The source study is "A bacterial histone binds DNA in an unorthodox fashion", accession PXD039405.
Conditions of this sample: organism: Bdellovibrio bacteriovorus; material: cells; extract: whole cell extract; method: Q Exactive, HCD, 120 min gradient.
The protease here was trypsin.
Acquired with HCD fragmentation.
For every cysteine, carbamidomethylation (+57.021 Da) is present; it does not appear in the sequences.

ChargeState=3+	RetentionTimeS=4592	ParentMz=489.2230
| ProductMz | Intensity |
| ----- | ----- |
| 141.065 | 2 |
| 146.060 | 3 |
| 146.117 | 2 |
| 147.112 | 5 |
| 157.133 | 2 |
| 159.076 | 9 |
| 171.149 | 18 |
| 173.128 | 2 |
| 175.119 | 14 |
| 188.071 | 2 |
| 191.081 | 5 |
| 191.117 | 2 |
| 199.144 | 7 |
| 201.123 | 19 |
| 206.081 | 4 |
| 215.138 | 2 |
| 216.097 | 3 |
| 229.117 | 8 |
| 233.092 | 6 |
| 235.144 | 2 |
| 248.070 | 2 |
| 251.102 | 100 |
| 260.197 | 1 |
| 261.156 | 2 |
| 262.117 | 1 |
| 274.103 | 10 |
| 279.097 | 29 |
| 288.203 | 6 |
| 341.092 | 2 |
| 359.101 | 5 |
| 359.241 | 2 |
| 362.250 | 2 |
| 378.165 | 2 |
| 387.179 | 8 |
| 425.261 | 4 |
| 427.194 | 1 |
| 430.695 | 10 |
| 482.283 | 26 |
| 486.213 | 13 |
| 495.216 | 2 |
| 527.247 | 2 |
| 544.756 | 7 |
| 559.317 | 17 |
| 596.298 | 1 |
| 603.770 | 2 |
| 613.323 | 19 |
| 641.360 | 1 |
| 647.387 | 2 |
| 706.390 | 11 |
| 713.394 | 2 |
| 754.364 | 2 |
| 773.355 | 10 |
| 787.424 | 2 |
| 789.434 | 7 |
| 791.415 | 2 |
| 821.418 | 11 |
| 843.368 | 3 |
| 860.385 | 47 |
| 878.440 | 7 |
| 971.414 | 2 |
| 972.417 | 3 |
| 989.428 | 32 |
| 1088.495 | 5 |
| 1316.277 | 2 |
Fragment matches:
ion	m/z
int(VV-28)	171.15
y1	175.12
int(VV)	199.14
int(VE-28)	201.12
int(VE)	229.12
int(SC)	248.07
a2	251.10
b2	279.10
y2	288.20
b3	378.17
y6^2+	387.18
y3	425.26
y7^2+	430.70
y4	482.28
y8-18^2+	486.21
y8^2+	495.22
y9^2+	544.76
y5-17	596.30
y5	613.32
y6	773.36
y7	860.39
y8-18	971.41
y8	989.43
y9	1088.50
Candidates, best first:
1) DYVVESCMGHIR: secure
Modifications: only the fixed ones; Precursor mass error: -1.2 ppm; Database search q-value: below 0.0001; Protein match: DNA topoisomerase 1 (topA, A0A1Z3NAT3); Residues: 32-43; Taxon: Bdellovibrio bacteriovorus